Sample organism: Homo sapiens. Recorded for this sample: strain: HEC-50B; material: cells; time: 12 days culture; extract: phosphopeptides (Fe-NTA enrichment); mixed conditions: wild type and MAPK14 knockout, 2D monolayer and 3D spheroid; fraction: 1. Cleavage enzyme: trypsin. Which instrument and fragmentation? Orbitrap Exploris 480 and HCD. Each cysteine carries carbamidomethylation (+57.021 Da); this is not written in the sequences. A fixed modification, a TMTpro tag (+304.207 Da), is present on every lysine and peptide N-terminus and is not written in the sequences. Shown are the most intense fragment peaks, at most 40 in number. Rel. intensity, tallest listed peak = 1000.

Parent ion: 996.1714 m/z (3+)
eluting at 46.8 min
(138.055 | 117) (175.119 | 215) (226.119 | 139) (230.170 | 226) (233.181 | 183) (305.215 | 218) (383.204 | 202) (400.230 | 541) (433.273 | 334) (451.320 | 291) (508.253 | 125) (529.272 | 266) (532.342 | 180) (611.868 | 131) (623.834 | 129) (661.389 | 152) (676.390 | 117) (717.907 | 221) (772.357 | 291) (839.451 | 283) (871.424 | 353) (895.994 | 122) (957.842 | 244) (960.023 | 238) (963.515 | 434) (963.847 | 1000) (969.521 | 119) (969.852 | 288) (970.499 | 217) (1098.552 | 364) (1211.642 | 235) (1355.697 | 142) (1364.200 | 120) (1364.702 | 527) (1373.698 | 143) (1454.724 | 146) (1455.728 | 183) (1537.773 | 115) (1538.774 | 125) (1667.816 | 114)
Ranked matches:
1. QVEKEET[Phospho]NEIQVVNEEPQR [near certain, 99%]
Formula: C111[13C]14H207N30[15N]4O47P; Precursor mass error: -0.6 ppm; Share of listed intensity explained: 71%; Bond coverage: 14 of 18; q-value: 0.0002; Protein's organism: Homo sapiens; Order not shown by the fragments: K4-E5, N8-E9, N14-E15, P17-Q18
Peak identities: 175.119 [y1] | 400.230 [y3] | 529.272 [y4] | 772.357 [y6] | 871.424 [y7] | 970.499 [y8] | 1098.552 [y9] | 1211.642 [y10] | 1454.724 [y12] | 433.273 [b1] | 532.342 [b2] | 661.389 [b3] | 611.868 [b5²⁺] | 676.390 [b6²⁺] | 383.204 [y3-NH3] | 1537.773 [y13-H3PO4] | 717.907 [b7-H3PO4²⁺] | 839.451 [b9-H3PO4²⁺] | 895.994 [b10-H3PO4²⁺] | 960.023 [b11-H3PO4²⁺] | 963.515 [precursor-H3PO4³⁺] | 226.119 [PQ internal] | 305.215 [cleaved tag] | 963.847 [precursor-H3PO4³⁺ iso1] | 1455.728 [y12 iso1] | 1538.774 [y13-H3PO4 iso1]